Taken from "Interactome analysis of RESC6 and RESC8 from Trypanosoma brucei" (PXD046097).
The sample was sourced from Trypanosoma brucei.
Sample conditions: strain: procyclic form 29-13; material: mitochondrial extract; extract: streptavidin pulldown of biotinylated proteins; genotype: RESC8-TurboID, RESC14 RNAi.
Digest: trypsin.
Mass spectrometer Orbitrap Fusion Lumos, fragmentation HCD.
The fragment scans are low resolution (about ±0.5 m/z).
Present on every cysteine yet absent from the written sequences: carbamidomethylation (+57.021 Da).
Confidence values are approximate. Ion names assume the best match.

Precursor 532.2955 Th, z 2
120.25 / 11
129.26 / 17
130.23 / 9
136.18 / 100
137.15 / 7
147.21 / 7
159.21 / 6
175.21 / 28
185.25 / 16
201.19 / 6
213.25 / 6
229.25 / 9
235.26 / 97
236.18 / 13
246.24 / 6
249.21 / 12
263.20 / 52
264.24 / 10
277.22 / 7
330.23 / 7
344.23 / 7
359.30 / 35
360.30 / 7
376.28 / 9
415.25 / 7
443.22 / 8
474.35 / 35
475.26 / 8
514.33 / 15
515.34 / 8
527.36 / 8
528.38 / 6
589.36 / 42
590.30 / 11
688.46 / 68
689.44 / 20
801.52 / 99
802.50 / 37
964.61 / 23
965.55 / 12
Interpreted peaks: 175.21 -> y1 +R | 246.24 -> y2 +A | 359.30 -> y3 +L | 474.35 -> y4 +D | 589.36 -> y5 +D | 688.46 -> y6 +V | 801.52 -> y7 +L | 964.61 -> y8 +Y | 263.20 -> b2 +VY | 376.28 -> b3 +L | 235.26 -> a2 | 136.18 -> Y immonium | 360.30 -> y3 13C | 689.44 -> y6 13C | 802.50 -> y7 13C | 965.55 -> y8 13C
ID: VYLVDDLAR
Confidence: 0.99
Mods: none | Elemental formula: C48H78N12O15 | Explained intensity: 75% | Bonds covered: 8 of 8 | Organism: Trypanosoma brucei | Neutral mass: 1062.576 Da